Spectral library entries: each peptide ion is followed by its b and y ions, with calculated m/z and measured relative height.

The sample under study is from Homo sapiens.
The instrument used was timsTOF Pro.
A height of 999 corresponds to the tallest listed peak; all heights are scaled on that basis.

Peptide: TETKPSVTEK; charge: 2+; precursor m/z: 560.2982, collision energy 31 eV
231.098 999 b2
377.203 449 y3
563.304 670 y5
644.325 168 b6
660.356 738 y6
788.451 282 y7
889.499 704 y8
973.484 550 b9

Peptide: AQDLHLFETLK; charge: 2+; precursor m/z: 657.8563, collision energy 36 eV
315.130 505 b3
361.245 635 y3
565.273 494 b5
637.356 510 y5
678.357 765 b6
750.440 646 y6
825.425 396 b7
887.499 999 y7
954.468 402 b8
1115.609 271 y9

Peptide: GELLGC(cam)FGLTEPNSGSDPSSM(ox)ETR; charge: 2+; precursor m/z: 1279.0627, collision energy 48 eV
405.209 873 y3
630.292 351 b6
777.360 430 b7
823.361 999 y7
938.388 318 y8
1048.513 430 b10
1177.556 132 b11
1283.517 185 y12
1380.570 132 y13
1509.612 390 y14

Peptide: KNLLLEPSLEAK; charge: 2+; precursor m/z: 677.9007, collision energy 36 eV
347.193 999 y3
356.229 378 b3
582.397 606 b5
644.361 566 y6
711.440 551 b6
773.404 913 y7
886.488 354 y8
1112.656 362 y10

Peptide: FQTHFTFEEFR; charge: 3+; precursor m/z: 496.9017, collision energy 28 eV
322.187 804 y2
451.230 683 y3
556.762 901 y8++
580.273 406 y4
607.285 894 y9++
727.341 999 y5
828.389 977 y6
975.457 413 y7
1112.516 300 y8

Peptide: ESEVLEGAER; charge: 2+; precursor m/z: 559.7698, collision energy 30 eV
304.162 429 y2
432.220 595 y4
445.193 268 b4
561.263 678 y5
674.347 999 y6
773.415 521 y7
902.458 88 y8
989.490 44 y9

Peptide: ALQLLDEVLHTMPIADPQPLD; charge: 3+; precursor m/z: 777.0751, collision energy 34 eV
313.187 999 b3
344.182 904 y3
426.271 653 b4
539.355 755 b5
569.293 448 y5
617.346 818 b11++
787.934 519 b14++
965.494 464 y9